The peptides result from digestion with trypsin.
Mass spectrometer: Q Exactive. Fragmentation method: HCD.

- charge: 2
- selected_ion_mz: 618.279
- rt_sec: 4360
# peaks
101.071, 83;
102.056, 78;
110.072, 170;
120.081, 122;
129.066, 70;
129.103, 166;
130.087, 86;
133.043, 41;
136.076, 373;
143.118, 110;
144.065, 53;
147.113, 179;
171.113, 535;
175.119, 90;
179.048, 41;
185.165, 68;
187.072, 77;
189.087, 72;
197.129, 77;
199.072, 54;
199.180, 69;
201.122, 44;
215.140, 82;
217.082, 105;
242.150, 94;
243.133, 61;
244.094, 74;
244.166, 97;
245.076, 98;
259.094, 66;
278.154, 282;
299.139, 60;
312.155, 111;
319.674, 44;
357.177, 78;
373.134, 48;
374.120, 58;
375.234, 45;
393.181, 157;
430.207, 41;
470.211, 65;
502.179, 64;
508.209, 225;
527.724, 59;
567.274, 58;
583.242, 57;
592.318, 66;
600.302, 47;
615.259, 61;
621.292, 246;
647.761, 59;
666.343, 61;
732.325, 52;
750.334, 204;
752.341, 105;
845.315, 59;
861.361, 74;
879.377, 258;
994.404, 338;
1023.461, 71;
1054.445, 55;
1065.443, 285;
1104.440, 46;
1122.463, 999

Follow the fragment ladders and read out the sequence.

The precursor ion at m/z 618.279 carries charge 2+, so its neutral mass is 1234.543 Da.

y-ion ladder, read starting at the C-terminus, from H2O plus a proton (19.018):
y1 147.113: +128.095 = K
y2 278.154: +131.041 = M
y3 393.181: +115.027 = D
y4 508.209: +115.028 = D
y5 621.292: +113.083 = L/I
y6 750.334: +129.042 = E
y7 879.377: +129.043 = E
y8 994.404: +115.027 = D
y9 1065.443: +71.039 = A
y10 1122.463: +57.020 = G
From the end of the y ladder to the whole peptide (MH+): 113.09 = L/I

b ions: N-terminus first, starting mass one proton (1.007):
b2 171.113: +170.106 = a gap (could be A + V, or G + L/I, in either order)
b3 242.150: +71.037 = A
b4 357.177: +115.027 = D
b6 615.259: +258.082 = tentatively E + E

With a calculated mass of 1234.539 Da, IGADEEIDDMK is the matched peptide. These steps cannot tell L from I.

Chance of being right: 99%
Peak labels:
- 147.113: y(1)
- 278.154: y(2)
- 393.181: y(3)
- 508.209: y(4)
- 621.292: y(5)
- 750.334: y(6)
- 879.377: y(7)
- 994.404: y(8)
- 1065.443: y(9)
- 1122.463: y(10)
- 171.113: b(2)
- 242.150: b(3)
- 357.177: b(4)
- 615.259: b(6)
- 129.103: y(1)-H2O
- 130.087: y(1)-NH3
- 732.325: y(6)-H2O
- 861.361: y(7)-H2O
- 143.118: a(2)
- 101.071: int. GA-CO
- 129.066: int. GA
- 187.072: int. AD
- 215.140: int. EI-CO
- 217.082: int. DE-CO
- 243.133: int. EI
- 244.094: int. GAD
- 245.076: int. DE
- 259.094: int. EE
- 373.134: int. GADE
- 374.120: int. DEE
- 102.056: imm(E)